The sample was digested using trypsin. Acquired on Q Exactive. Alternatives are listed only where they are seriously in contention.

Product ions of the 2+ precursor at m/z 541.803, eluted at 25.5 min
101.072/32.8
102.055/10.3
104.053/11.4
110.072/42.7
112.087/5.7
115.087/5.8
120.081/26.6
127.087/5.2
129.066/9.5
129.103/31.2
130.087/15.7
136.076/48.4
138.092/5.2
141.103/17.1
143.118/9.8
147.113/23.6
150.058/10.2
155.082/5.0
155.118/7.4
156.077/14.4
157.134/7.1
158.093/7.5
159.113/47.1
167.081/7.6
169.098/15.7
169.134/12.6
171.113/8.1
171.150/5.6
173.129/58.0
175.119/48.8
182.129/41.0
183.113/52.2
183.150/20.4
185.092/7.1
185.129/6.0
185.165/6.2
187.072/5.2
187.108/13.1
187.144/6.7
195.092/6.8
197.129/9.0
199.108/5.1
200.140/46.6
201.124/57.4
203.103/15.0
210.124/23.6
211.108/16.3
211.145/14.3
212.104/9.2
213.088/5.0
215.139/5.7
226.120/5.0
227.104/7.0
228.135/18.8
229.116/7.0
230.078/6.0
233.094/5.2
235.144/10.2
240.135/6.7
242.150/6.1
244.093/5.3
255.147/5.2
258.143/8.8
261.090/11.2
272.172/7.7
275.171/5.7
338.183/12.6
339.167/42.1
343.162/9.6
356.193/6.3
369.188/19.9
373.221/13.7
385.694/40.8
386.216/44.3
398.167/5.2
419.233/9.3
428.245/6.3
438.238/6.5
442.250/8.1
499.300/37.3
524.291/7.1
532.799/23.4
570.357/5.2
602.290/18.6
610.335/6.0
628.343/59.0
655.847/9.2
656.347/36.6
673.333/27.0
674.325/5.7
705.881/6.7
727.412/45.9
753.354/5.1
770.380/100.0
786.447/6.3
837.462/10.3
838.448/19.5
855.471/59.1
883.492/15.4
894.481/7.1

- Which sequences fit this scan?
  QVQVELPNR, probability 99%

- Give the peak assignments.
  855.47 y7; 628.34 y5; 175.12 y1; 200.14 a2; 727.41 y6; 386.22 y3; 339.17 b3-NH3; 499.30 y4; 101.07 a1; 210.12 b2-H2O; 532.80 precursor-H2O++; 369.19 y3-NH3; 838.45 y7-NH3; 228.14 b2; 211.11 b2-NH3; 338.18 b3-H2O; 102.06 imm(E); 837.46 y7-H2O; 419.23 y7-H2O++; 158.09 y1-NH3; 438.24 b4-NH3; 356.19 b3; 610.34 y5-H2O; 112.09 imm(R-NH3)